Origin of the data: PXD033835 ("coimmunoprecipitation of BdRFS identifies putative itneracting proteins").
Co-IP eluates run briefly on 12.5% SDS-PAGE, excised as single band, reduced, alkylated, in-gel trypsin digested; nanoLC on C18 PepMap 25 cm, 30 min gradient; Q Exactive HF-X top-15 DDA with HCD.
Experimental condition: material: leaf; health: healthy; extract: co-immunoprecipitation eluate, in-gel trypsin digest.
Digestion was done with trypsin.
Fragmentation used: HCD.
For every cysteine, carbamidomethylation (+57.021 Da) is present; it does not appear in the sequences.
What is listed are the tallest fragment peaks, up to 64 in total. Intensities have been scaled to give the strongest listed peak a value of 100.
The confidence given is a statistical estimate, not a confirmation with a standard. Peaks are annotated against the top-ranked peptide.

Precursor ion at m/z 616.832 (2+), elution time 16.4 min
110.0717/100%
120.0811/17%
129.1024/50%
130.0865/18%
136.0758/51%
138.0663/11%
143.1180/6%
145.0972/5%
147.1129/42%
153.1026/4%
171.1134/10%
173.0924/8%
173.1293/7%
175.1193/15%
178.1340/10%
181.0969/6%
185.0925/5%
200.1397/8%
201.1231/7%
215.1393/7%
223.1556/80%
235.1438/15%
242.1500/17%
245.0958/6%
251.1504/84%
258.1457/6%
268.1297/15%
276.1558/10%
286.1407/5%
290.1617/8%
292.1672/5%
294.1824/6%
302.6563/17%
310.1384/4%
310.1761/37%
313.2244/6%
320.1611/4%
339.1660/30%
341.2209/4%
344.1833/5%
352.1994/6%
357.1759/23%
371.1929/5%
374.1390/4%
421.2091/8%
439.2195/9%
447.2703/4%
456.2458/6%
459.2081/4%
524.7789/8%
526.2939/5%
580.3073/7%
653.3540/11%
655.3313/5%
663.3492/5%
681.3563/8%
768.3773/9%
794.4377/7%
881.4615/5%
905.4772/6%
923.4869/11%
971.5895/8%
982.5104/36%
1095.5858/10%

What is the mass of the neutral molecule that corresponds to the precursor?
Taking the proton mass 1.00728 off the m/z and then multiplying by 2 gives 1231.649 Da.

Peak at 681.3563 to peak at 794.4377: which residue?
The gap is 113.0814, which matches leucine or isoleucine (L/I), residue mass 113.0841.

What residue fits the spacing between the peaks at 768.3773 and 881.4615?
It works out to 113.0842, which fits leucine or isoleucine (L/I) (residue mass 113.0841).

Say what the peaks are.
* 147.1129 = y1 +K
* 310.1761 = y2 +Y
* 439.2195 = y3 +E
* 653.3540 = y5 +TL
* 768.3773 = y6 +D
* 881.4615 = y7 +I
* 982.5104 = y8 +T
* 1095.5858 = y9 +L
* 251.1504 = b2 +HL
* 352.1994 = b3 +T
* 580.3073 = b5 +ID
* 681.3563 = b6 +T
* 794.4377 = b7 +L
* 923.4869 = b8 +E
* 129.1024 = y1-H2O
* 130.0865 = y1-NH3
* 292.1672 = y2-H2O
* 421.2091 = y3-H2O
* 447.2703 = b4-H2O
* 663.3492 = b6-H2O
* 905.4772 = b8-H2O
* 223.1556 = a2
* 215.1393 = int. LT
* 344.1833 = int. TLE
* 459.2081 = int. DTLE
* 110.0717 = Imm-H
* 136.0758 = Imm-Y

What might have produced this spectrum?
HLTIDTLEYK
Assignment confidence: 0.99
Competing matches: none found